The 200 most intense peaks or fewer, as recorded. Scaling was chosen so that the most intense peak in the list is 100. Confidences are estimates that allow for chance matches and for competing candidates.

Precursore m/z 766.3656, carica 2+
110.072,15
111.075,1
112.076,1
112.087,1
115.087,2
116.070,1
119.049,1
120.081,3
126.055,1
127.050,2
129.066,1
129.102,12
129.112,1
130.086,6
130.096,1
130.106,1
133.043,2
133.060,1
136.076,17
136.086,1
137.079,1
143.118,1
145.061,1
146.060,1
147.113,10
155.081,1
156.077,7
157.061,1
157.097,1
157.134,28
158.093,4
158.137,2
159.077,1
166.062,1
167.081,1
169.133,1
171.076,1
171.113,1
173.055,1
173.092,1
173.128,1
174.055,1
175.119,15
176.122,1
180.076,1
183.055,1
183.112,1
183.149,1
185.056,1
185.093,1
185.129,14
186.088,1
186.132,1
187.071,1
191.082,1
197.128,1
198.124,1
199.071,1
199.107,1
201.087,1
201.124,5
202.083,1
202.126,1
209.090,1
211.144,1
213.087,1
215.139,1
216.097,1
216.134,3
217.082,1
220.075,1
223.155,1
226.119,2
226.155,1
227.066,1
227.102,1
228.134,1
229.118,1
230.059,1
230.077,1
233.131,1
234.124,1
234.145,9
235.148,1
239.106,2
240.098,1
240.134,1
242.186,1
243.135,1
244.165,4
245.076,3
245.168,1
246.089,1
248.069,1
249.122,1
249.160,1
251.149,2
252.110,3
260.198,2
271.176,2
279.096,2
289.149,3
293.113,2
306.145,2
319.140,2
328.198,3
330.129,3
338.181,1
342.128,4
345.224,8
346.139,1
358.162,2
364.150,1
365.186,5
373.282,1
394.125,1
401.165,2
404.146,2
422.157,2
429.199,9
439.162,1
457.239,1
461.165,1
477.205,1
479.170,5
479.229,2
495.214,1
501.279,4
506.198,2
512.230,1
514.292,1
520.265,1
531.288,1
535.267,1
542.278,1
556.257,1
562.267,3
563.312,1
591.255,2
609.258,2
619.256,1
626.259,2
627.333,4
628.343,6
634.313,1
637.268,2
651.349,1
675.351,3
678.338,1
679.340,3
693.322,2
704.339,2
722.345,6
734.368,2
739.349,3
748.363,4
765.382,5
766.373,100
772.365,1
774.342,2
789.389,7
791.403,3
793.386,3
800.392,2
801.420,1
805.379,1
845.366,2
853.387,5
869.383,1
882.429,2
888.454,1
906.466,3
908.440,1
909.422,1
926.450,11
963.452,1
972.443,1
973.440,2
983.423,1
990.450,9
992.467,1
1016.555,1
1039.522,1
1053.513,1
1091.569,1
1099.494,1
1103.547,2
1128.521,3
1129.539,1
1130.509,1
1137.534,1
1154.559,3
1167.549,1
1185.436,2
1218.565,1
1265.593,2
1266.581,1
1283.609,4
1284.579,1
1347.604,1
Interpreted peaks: {"147.113": "y1+ +K", "234.145": "y2+ +S", "365.186": "y3+ +M", "479.229": "y4+ +N", "626.259": "y5+ +M(ox)", "739.349": "y6+ +L", "853.387": "y7+ +N", "990.450": "y8+ +H", "1218.565": "y10+ +DI", "1347.604": "y11+ +E", "185.129": "b2+ +AI", "429.199": "b4+ +ED", "542.278": "b5+ +I", "679.340": "b6+ +H", "793.386": "b7+ +N", "906.466": "b8+ +L", "1053.513": "b9+ +M(ox)", "1167.549": "b10+ +N", "129.102": "y1-H2O+", "130.086": "y1-NH3+", "216.134": "y2-H2O+", "562.267": "y5-CH4SO+", "675.351": "y6-CH4SO+", "789.389": "y7-CH4SO+", "926.450": "y8-CH4SO+", "972.443": "y8-H2O+", "1154.559": "y10-CH4SO+", "1283.609": "y11-CH4SO+", "888.454": "b8-H2O+", "1103.547": "b10-CH4SO+", "157.134": "a2+", "651.349": "a6+", "734.368": "precursor-CH4SO++", "358.162": "internal IED", "512.230": "internal HNLM(ox)", "110.072": "imm(H)", "111.075": "imm(H) iso1", "158.137": "a2+ iso1", "186.132": "b2+ iso1", "235.148": "y2+ iso1"}
Putative peptide: AIEDIHNLM(ox)NMSK (prob. 99%)
Modified residues: oxidation on M9
Calculated monoisotopic mass: 1530.7170 Da
Mass error: -0.3 ppm
Neutral mass: 1530.717 Da

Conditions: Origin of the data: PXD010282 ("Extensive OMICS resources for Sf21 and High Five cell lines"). The study's record names Spodoptera frugiperda and Trichoplusia ni. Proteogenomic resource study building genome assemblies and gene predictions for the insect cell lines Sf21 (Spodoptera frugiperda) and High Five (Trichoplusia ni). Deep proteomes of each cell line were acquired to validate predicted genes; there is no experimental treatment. Proteins were cut into peptides with trypsin. Charge deconvolution was applied to those fragments whose charge was readable.